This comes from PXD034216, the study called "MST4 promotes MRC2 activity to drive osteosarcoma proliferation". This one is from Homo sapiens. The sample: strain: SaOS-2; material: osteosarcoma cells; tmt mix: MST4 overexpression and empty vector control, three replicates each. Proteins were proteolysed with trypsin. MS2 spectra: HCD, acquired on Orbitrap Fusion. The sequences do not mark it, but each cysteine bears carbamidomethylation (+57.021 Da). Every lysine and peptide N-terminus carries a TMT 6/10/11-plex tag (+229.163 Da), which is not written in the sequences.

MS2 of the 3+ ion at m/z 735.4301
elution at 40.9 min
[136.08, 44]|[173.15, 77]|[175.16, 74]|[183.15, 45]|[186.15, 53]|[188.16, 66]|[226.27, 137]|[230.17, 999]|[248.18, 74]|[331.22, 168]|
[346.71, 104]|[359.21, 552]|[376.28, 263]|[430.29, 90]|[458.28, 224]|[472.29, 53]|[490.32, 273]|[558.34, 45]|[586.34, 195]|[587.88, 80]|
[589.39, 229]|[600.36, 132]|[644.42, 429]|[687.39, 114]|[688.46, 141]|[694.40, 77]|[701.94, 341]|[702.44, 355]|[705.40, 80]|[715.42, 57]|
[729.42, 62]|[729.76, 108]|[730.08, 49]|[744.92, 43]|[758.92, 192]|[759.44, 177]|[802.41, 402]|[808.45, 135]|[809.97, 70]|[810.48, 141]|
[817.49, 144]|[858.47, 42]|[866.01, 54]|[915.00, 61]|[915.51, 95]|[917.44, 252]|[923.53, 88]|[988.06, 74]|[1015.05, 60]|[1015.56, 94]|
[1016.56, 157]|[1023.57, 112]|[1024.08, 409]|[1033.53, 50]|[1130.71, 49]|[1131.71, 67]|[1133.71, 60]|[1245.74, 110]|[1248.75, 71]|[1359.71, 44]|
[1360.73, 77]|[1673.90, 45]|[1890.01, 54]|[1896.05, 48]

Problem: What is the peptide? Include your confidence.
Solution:
1. EVQTN[Deamidated]DLKEVVNK: 99%

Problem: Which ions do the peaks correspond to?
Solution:
230.17  tag ion
359.21  b1
644.42  y7(2+)
802.41  b5
702.44  y8(2+) isotope
701.94  y8(2+)
490.32  y2
376.28  y1
917.44  b6
589.39  y3
458.28  b2
586.34  b3
758.92  b9(2+)
331.22  a1
817.49  y5
808.45  b10(2+)
687.39  b4
729.76  precursor-17(3+)
915.51  b12(2+) isotope
430.29  a2
923.53  y12(2+)
587.88  y6(2+)
694.40  b8(2+)
809.97  y10(2+)
729.42  precursor-18(3+)
915.00  b12(2+)
715.42  int(DLKE)
558.34  a3

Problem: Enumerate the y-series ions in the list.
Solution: y1, y2, y3, y5, y6, y7, y8, y10 and y12.